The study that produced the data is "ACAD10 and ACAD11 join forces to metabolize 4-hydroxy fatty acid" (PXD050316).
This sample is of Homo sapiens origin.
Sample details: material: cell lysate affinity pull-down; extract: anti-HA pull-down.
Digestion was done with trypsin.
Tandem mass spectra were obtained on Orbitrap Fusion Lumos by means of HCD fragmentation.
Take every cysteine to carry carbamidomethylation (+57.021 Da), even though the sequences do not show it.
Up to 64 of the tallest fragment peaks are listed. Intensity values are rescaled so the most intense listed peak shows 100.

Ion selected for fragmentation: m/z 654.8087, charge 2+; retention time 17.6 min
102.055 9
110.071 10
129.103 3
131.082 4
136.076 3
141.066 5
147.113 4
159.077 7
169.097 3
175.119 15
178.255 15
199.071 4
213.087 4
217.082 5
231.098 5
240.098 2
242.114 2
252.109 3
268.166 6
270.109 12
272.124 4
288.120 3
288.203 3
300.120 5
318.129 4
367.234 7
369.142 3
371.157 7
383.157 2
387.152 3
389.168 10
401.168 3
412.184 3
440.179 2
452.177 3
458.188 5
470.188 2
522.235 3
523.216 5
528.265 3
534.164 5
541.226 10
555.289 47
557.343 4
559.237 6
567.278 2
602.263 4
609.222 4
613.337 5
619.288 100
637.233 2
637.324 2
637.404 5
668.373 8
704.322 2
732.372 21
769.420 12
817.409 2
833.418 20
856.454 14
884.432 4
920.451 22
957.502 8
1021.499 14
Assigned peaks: y1 +R at 175.12, y4 +AM(ox)E at 522.24, y5 +P at 619.29, y6 +I at 732.37, y7 +T at 833.42, y8 +S at 920.45, y9 +T at 1021.50, b2 +AS at 159.08, b3 +E at 288.12, b4 +T at 389.17, y5-CH4SO at 555.29, y5-NH3 at 602.26, y6-CH4SO at 668.37, y7-CH4SO at 769.42, y8-CH4SO at 856.45, y9-CH4SO at 957.50, b2-H2O at 141.07, b3-H2O at 270.11, b4-H2O at 371.16, b5-H2O at 458.19, b6-H2O at 559.24, a2 at 131.08, int. PA at 169.10, int. SE-H2O at 199.07, int. ET-H2O at 213.09, int. SE at 217.08, int. ET at 231.10, int. SET-H2O at 300.12, int. SET at 318.13, imm E at 102.06
Candidate: ASETSTIPAM(ox)ER - firm, 99%
Modifications: oxidation on M10; Chemical formula: C52H89N15O22S; Error: +0.1 ppm; Share of listed intensity explained: 73%; Bonds covered: 8 of 11; From protein: Acyl-CoA dehydrogenase family member 10 (ACAD10, Q6JQN1); Protein positions: 431-442